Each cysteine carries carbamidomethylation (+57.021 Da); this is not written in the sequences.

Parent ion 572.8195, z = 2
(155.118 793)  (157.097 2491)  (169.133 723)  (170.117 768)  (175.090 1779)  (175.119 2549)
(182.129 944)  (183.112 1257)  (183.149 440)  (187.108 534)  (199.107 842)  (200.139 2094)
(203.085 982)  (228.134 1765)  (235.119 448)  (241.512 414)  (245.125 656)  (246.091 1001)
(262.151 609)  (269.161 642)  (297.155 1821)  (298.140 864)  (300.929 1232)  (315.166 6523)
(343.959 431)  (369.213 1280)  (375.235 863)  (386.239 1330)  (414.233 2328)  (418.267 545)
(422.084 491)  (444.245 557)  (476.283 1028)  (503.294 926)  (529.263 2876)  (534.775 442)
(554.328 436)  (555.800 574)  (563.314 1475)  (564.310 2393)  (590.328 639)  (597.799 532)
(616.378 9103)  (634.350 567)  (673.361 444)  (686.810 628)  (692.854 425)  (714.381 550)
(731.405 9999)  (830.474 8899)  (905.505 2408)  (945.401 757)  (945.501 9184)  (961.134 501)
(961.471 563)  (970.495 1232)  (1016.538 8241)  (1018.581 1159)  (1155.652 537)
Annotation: 175.119 -> y1, 503.294 -> y3, 616.378 -> y4, 731.405 -> y5, 830.474 -> y6, 945.501 -> y7, 1016.538 -> y8, 200.139 -> b2, 315.166 -> b3, 414.233 -> b4, 529.263 -> b5, 714.381 -> y5-NH3, 182.129 -> b2-H2O, 183.112 -> b2-NH3, 297.155 -> b3-H2O, 298.140 -> b3-NH3, 199.107 -> b4-NH3++, 386.239 -> a4, 564.310 -> p-NH3++, 228.134 -> internal LN
Rank 1: KADVDLNK(+86.04)R (confidence 90%)
PTMs: hydroxyisobutyrylation on K8; Chemical formula: C48H85N15O17; Calculated monoisotopic mass: 1143.6248 Da; Matched intensity: 70%; Precursor neutral mass: 1143.624 Da; Residues the ladder does not order: N7-K8

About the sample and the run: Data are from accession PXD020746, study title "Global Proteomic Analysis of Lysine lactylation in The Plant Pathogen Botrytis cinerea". The sample: organism: Botrytis cinerea; strain: B05.10; material: mycelium; genotype: wild type; medium: YEPD; extract: anti-lactyllysine enriched tryptic peptides. enzyme=trypsin. Spectra from Q Exactive HF, fragmentation method HCD.